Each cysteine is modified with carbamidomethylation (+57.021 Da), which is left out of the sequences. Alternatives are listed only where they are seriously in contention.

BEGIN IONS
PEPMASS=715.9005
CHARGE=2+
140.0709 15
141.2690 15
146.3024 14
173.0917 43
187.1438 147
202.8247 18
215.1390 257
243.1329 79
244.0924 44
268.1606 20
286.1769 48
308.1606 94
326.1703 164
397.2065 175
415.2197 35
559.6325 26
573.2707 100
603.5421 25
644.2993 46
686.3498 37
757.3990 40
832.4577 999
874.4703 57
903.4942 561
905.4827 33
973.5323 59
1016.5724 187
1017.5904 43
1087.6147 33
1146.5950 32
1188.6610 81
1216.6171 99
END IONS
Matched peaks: 832.46 (y_7); 903.49 (y_8); 1016.57 (y_9); 1087.61 (y_10); 1188.66 (y_11); 243.13 (b_2); 415.22 (b_4); 326.17 (b_3-H2O); 397.21 (b_4-H2O); 215.14 (a_2); 173.09 (int(TA)); 286.18 (int(ITA))
Possible peptides:
1. EITALAPSTMKIK[Formyl] | 0.20
2. EITALAPSTMK[Formyl]IK | 0.15
3. something unlisted | 0.65
Precursor neutral mass: 1429.786 Da

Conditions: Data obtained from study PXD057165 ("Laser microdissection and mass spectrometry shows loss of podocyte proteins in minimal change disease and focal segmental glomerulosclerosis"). Material from Homo sapiens was analysed. Conditions of this sample: material: kidney glomeruli (laser-microdissected, FFPE biopsy); clinical group: primary focal segmental glomerulosclerosis. Cleavage enzyme: trypsin. Acquisition was done on Q Exactive.